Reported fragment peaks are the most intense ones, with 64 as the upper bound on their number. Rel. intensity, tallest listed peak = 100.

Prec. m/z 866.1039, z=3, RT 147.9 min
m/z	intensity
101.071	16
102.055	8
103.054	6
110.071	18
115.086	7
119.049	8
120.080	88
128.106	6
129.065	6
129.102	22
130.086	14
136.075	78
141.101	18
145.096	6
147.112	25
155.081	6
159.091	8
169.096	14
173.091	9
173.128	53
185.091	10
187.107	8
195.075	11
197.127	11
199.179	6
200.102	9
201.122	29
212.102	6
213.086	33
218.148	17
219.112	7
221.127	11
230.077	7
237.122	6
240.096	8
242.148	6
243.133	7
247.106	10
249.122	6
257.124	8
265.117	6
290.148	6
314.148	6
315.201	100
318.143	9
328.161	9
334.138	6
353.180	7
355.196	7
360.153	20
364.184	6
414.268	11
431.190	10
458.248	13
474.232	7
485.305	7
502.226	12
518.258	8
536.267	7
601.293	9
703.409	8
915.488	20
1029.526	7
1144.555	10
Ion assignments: 101.071 (Imm-Q), 102.055 (Imm-E), 120.080 (Imm-F), 129.102 (y1-H2O+), 130.086 (y1-NH3+), 136.075 (Imm-Y), 141.101 (int(PA-CO)), 145.096 (int(TA-CO)), 147.112 (y1+), 155.081 (int(TA-H2O)), 169.096 (int(PA)), 173.091 (int(TA)), 173.128 (a2+), 185.091 (int(PD-CO)), 197.127 (int(VP)), 200.102 (int(AQ)), 201.122 (b2+), 212.102 (int(NP)), 213.086 (int(PD)), 218.148 (y2+), 219.112 (int(FA)), 221.127 (int(TF-CO)), 230.077 (int(DN)), 237.122 (int(YT-CO)), 242.148 (int(QL)), 243.133 (int(LE)), 247.106 (int(YT-H2O)), 249.122 (int(TF)), 257.124 (int(QQ)), 265.117 (int(YT)), 290.148 (int(FAA)), 315.201 (y3+), 328.161 (int(AQQ)), 334.138 (int(DFA)), 360.153 (int(PDF)), 364.184 (b3+), 414.268 (y4+), 431.190 (int(PDFA)), 458.248 (y9++), 485.305 (y5+), 502.226 (int(PDFAA)), 518.258 (b5-H2O+), 536.267 (b5+), 601.293 (int(PDFAAV)), 703.409 (y7+), 915.488 (y9+), 1029.526 (y10+), 1144.555 (y11+)
Peptide call: SLYTAAQQLETFVDNPDFAAVPAK
Estimated confidence: very high
Mods: none; Precursor mass error: +1.6 ppm; Backbone bonds with an ion: 12 of 23; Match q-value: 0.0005; Order taken from the database: S1-L2, T4-A5, A6-V13, P16-D17, F18-A19

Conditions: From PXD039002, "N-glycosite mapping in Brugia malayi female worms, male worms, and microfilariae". Source organism: Brugia malayi. Experimental condition: material: microfilariae; time: microfilariae; treatment: PNGase F deglycosylation in 18O water; extract: total tryptic peptides (no enrichment). The sample was digested using trypsin. Peptides were fragmented with HCD and the spectra were recorded on Q Exactive.